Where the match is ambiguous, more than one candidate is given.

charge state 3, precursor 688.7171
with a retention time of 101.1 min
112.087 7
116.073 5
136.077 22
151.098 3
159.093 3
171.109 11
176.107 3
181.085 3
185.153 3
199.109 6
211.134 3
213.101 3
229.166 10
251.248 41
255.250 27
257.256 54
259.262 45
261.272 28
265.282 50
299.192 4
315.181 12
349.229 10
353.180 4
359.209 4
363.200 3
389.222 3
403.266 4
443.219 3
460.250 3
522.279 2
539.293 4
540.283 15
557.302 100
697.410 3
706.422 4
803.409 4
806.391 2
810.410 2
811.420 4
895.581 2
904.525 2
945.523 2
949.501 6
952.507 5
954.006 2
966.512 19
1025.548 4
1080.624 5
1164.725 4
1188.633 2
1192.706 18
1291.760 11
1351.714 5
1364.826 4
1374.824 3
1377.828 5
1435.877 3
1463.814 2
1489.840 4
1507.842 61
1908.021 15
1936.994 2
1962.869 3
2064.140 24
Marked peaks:
363.200	y3
460.250	y4
557.302	y5
1192.706	b7
1291.760	b8
1507.842	b10
945.523	b14^2
443.219	y4-17
539.293	y5-18
540.283	y5-17
1080.624	y10-18
706.422	b3-17
949.501	b5-17
1374.824	b9-18
1489.840	b10-18
2064.140	precursor
112.087	imm. R-17
136.077	imm. Y
Best candidate: [+304.2071]-YRVQDILVTDPPTSR
Est. probability: 90%
Precursor mass error: -2.0 ppm
Explained intensity: 41%
Backbone bonds with an ion: 6 of 14
Order taken from the database: Y1-L7, T9-D10, T13-S14

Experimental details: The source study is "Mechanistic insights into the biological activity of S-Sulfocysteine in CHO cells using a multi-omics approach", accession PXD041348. The sample was taken from Cricetulus griseus. The sample: run type: fraction series; strain: CHO-K1 GS; material: cells; extract: tryptic peptides, high pH reversed-phase fraction; fraction: fraction 3. Digestion of the proteins employed trypsin. The experiment used timsTOF Pro as its mass spectrometer.